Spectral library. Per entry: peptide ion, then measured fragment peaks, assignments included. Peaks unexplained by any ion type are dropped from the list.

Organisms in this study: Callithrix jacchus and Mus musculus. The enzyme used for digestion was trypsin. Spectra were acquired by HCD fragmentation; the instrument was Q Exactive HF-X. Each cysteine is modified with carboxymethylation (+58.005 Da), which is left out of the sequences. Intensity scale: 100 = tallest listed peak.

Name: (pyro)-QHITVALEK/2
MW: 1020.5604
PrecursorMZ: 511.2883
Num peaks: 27
72.081 67 V immonium
74.060 13 T immonium
84.045 15 a1
84.081 25 K-NH3 immonium
86.097 100 L/I immonium
101.071 9 Q immonium
102.055 14 E immonium
110.071 30 H immonium
129.102 38 y1-H2O
130.086 12 y1-NH3
147.113 23 y1
221.104 11 a2
249.098 37 b2
258.144 9 y2-H2O
276.155 7 y2
334.188 3 a3
362.183 5 b3
385.245 3 int ITVA
389.239 6 y3
445.219 4 b4-H2O
460.278 6 y4
463.231 4 b4
544.288 3 b5-H2O
559.344 3 y5
633.333 3 b6
660.397 7 y6
773.472 3 y7
Conf.: 99%

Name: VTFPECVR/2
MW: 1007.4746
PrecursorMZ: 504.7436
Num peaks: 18
70.066 34 P immonium
72.081 50 V immonium
74.061 7 T immonium
84.045 13 E-H2O immonium
102.055 12 E immonium
112.087 2 R-NH3 immonium
120.081 54 F immonium
129.112 3 R immonium
173.128 100 a2
175.119 15 y1
183.113 12 b2-H2O
201.123 22 b2
330.182 3 b3-H2O
331.151 7 y5 2+
435.204 3 y3
564.247 4 y4
661.297 23 y5
808.356 7 y6
Conf.: 98%

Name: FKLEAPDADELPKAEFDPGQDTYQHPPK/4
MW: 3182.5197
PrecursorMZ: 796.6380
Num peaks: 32
226.155 17 y2-H2O
244.165 18 y2
276.173 37 b2
283.140 11 int PGQ
284.123 9 int APD
314.169 11 int LEA
341.218 100 y3
371.240 10 b3-H2O
389.257 16 b3
398.167 12 int DPGQ
399.154 13 int PDAD
401.218 8 b7 2+
478.275 11 y4
573.305 9 int PKAEF
589.338 18 b5
625.794 10 y11-NH3 2+
634.305 46 y11 2+
688.328 41 int PKAEFD
769.399 16 y6
870.449 16 y7
889.415 19 y24 3+
958.960 10 b17 2+
969.467 15 b9-H2O
977.956 10 y17 2+
985.475 28 y8
1116.521 23 b10
1152.547 8 y10-H2O
1170.550 11 y10
1201.615 9 a11
1229.617 19 b11
1249.564 11 y22 2+
1267.610 34 y11
Conf.: 99%

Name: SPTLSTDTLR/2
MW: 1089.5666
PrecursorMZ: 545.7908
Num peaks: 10
86.097 100 L/I immonium
157.097 74 a2
175.119 44 y1
185.092 17 b2
268.128 8 b3-H2O
286.141 11 b3
288.202 6 y2
692.356 22 y6
805.440 7 y7
906.480 10 y8
Conf.: 99%

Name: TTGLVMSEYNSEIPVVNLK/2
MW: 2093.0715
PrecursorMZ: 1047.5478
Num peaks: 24
147.113 6 y1
185.091 6 b2-H2O
203.100 5 b2
242.113 13 b3-H2O
260.123 12 b3
260.195 6 y2
345.213 17 a4
355.197 8 b4-H2O
357.217 5 y3-NH3
373.207 21 b4
374.241 20 y3
444.281 7 a5
454.267 13 b5-H2O
472.277 13 b5
473.310 15 y4
585.297 5 b6-H2O
669.427 100 y6
782.512 12 y7
998.597 10 y9
1112.632 14 y10
1275.697 14 y11
1404.735 8 y12
1491.764 18 y13
1622.806 20 y14
Conf.: 99%

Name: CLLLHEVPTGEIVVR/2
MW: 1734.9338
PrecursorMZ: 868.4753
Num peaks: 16
175.119 24 y1
247.110 22 a2
275.105 57 b2
380.195 11 int LHE
388.189 35 b3
493.275 39 int LLHE
610.341 13 a5
618.339 35 y11 2+
638.331 25 b5
666.376 9 y12-NH3 2+
767.375 34 b6
866.438 28 b7
870.505 100 y8
969.574 44 y9
1098.615 49 y10
1235.673 40 y11
Conf.: 99%